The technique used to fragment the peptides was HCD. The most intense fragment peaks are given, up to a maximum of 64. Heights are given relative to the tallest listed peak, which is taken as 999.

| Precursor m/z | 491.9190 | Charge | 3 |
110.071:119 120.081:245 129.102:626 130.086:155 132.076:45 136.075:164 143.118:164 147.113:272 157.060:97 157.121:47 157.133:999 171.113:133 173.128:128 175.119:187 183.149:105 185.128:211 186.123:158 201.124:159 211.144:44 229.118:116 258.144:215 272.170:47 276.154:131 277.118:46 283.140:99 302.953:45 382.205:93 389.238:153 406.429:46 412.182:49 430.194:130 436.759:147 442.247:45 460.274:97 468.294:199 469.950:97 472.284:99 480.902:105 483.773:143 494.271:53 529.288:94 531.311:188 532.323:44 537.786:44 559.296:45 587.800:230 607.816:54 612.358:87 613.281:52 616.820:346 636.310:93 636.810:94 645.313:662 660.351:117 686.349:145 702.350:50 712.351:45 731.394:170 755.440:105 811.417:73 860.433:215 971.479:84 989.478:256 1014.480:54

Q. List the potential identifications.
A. ALDGKEEAEAALEK
ID confidence: 99%

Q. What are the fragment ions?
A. 157.133: a2; 645.313: y12(2+); 129.102: y1-H2O; 147.113: y1; 989.478: y9; 587.800: y11(2+); 860.433: y8; 258.144: y2-H2O; 185.128: b2; 531.311: y5; 731.394: y7; 201.124: int(LD-CO); 186.123: int(GK); 130.086: y1-NH3; 389.238: y3; 276.154: y2; 430.194: int(DGKE); 660.351: y6; 229.118: int(LD); 460.274: y4; 636.810: y12-H2O(2+)+i; 636.310: y12-H2O(2+); 971.479: y9-H2O; 1014.480: b10; 559.296: y10(2+)

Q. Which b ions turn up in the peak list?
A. b2 and b10.